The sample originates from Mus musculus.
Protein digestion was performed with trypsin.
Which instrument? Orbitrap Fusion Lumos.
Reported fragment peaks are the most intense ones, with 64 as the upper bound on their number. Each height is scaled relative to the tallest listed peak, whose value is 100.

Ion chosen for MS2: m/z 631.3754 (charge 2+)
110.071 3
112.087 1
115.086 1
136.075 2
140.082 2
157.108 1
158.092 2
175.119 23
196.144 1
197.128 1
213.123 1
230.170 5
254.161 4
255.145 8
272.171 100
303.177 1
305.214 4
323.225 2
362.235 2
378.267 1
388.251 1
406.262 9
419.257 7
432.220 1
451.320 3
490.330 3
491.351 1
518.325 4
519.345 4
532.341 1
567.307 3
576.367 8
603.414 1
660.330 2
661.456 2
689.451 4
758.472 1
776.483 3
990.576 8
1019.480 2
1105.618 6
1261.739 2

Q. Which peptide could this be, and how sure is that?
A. {"[+304.2071]-TIGISVDPR": "99%"}

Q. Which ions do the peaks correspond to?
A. immonium R-17 112.087; y1-18 157.108; y1-17 158.092; y1 175.119; y2-18 254.161; y2-17 255.145; y2 272.171; tag ion 305.214; a1 378.267; b1 406.262; a2 491.351; b2 519.345; b3 576.367; a4 661.456; b4 689.451; b5-18 758.472; b5 776.483; b7 990.576; p 1261.739

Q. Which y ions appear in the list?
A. y1 and y2.

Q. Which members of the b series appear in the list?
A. b1, b2, b3, b4, b5 and b7.

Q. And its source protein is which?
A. Large ribosomal subunit protein eL13 (Rpl13, P47963), residues 93 to 101.